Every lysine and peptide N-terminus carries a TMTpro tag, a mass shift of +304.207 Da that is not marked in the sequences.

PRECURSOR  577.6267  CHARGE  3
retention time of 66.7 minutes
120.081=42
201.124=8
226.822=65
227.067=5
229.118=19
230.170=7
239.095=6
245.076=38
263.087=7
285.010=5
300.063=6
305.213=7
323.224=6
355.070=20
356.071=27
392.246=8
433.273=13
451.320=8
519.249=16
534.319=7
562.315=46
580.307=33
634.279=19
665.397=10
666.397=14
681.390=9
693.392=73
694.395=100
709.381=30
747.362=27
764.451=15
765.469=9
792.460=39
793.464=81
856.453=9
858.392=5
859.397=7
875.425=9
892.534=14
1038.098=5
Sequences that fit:
#1 QEFFQIDENTR (confidence 0.99)
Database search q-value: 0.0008
From protein: Regulatory protein (phcB, Q6MIS7)
Position in protein: 9-19
Taxon: Bdellovibrio bacteriovorus
Order taken from the database: E8-R11
What each peak is: 562.315 = b2 | 120.081 = immonium F | 709.381 = b3 | 747.362 = y6 | 634.279 = y5 | 519.249 = y4 | 433.273 = b1 | 681.390 = a3 | 875.425 = y7 | 856.453 = b4 | 305.213 = whole tag | 534.319 = a2 | 858.392 = y7-NH3

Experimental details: The sample was prepared from Bdellovibrio bacteriovorus HD100. Conditions of this sample: strain: HD100 and K-12 MG1655; material: cell pellet; genotype: wild type; medium: Ca/HEPES buffer. Protease for the digest: trypsin. For these measurements the instrument was Orbitrap Fusion Lumos.